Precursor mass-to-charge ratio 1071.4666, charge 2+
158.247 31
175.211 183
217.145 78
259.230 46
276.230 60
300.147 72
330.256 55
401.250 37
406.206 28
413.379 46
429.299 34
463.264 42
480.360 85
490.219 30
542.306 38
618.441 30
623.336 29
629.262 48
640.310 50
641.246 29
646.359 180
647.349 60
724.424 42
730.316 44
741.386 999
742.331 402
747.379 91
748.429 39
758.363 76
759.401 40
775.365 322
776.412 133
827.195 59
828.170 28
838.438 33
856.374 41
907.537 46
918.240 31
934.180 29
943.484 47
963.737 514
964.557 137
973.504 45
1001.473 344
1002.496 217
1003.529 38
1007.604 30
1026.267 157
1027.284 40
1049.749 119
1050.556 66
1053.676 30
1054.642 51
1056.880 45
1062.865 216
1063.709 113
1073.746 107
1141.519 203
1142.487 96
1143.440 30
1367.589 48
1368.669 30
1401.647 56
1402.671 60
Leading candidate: SELC[Carbamidomethyl]REPEPTSDTC[Carbamidomethyl]GFTR [60%] / other [40%]
Measured neutral mass: 2140.919 Da
Fragment matches:
- 856.374: y7
- 1367.589: y12
- 406.206: y3-NH3
- 629.262: b5-NH3

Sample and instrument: The sample: run type: standard. How were the ions fragmented? By HCD. Source: synthetic peptides.